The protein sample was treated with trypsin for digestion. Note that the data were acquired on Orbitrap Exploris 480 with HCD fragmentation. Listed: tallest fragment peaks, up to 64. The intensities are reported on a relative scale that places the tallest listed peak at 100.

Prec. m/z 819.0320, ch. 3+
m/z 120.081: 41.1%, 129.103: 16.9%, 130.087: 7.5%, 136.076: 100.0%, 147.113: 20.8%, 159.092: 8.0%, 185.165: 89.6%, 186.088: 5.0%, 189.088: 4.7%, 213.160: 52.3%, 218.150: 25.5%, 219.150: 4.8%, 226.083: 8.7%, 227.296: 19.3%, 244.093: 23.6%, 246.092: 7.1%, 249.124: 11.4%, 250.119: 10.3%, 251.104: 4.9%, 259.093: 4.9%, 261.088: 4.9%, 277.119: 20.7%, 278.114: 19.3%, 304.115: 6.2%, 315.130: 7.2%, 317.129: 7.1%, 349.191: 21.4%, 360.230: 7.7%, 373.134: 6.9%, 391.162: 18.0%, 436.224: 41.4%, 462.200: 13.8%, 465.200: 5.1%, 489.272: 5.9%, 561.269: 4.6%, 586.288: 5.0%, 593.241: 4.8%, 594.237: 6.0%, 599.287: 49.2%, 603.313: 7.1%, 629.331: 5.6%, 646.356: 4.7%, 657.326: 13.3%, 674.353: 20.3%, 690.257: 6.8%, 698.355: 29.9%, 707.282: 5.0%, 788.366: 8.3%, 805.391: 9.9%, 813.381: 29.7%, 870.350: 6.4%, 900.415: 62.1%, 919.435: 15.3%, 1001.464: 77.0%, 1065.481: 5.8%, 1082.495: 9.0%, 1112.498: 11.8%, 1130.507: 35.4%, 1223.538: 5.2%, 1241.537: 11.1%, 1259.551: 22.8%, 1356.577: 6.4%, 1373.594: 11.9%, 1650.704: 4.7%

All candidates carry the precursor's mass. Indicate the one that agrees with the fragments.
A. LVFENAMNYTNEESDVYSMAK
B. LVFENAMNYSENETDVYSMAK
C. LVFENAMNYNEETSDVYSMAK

C (LVFENAMNYNEETSDVYSMAK). Matched b and y fragment ions: 18 for A, 17 for B and 21 for C.

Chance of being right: 99%
Peak assignments:
mz,ion
147.113,y1
218.150,y2
349.191,y3
436.224,y4
599.287,y5
698.355,y6
813.381,y7
900.415,y8
1001.464,y9
1130.507,y10
1259.551,y11
1373.594,y12
1650.704,y14
213.160,b2
360.230,b3
489.272,b4
603.313,b5
674.353,b6
805.391,b7
919.435,b8
1082.495,b9
129.103,y1-H2O
130.087,y1-NH3
1112.498,y10-H2O
1241.537,y11-H2O
1356.577,y12-NH3
586.288,b5-NH3
657.326,b6-NH3
788.366,b7-NH3
1065.481,b9-NH3
185.165,a2
646.356,a6
186.088,internal-NA
189.088,internal-TS
226.083,internal-EN-H2O
244.093,internal-EN
246.092,internal-MN
249.124,internal-FE-CO
250.119,internal-NY-CO
251.104,internal-YS
259.093,internal-EE
277.119,internal-FE
278.114,internal-NY
304.115,internal-TSD
315.130,internal-ENA
317.129,internal-NAM
373.134,internal-NEE
391.162,internal-FEN
462.200,internal-FENA
465.200,internal-SDVY
120.081,imm F
136.076,imm Y